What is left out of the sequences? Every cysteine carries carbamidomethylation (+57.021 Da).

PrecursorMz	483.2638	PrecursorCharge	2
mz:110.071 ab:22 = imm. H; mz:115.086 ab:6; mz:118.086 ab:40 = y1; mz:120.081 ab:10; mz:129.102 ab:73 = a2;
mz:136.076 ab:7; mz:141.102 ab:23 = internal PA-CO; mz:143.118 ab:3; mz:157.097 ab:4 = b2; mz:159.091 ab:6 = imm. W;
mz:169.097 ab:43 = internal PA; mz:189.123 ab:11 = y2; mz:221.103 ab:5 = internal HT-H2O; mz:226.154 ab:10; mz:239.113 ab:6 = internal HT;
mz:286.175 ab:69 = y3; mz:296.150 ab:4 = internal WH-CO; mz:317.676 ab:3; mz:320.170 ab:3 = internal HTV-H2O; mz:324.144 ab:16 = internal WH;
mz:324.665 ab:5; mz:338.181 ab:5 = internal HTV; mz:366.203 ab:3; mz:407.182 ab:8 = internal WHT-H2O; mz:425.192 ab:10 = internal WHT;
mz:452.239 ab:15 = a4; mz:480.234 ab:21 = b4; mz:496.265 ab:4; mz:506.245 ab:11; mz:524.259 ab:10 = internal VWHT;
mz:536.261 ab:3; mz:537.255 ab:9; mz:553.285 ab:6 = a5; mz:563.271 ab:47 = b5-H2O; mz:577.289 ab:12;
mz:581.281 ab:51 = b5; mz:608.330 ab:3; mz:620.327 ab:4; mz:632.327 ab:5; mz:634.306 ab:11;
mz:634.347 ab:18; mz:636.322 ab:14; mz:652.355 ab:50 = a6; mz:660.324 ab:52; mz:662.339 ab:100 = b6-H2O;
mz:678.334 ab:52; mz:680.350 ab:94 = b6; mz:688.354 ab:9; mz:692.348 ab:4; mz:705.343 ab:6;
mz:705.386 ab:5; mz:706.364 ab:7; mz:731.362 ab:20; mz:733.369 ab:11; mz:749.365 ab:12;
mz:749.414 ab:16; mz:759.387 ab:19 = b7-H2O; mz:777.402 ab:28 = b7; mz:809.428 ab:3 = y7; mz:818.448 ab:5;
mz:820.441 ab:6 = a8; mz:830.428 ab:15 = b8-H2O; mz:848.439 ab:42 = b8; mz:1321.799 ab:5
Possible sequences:
* GVWHTVPAV: almost certain
Mods: none
Chemical formula: C46H68N12O11
Mass error: -0.0 ppm
Bond coverage: 6 of 8
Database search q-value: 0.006
From protein: Lysophosphatidylserine lipase ABHD12 (ABHD12, Q8N2K0)
Position in protein: 139-147
Order taken from the database: G1-V2, W3-H4

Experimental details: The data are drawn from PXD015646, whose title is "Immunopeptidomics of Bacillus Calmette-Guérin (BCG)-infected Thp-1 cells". Sample details: organism: Homo sapiens infected with Mycobacterium bovis BCG; strain: THP-1; material: macrophage-like cells (PMA-differentiated); treatment: infection with BCG-GFP; extract: HLA class I-bound peptides (W6/32 immunoprecipitation); fraction: pooled even HPLC fractions. The experiment did not involve protease digestion of the sample. MS/MS acquired on Orbitrap Fusion Lumos.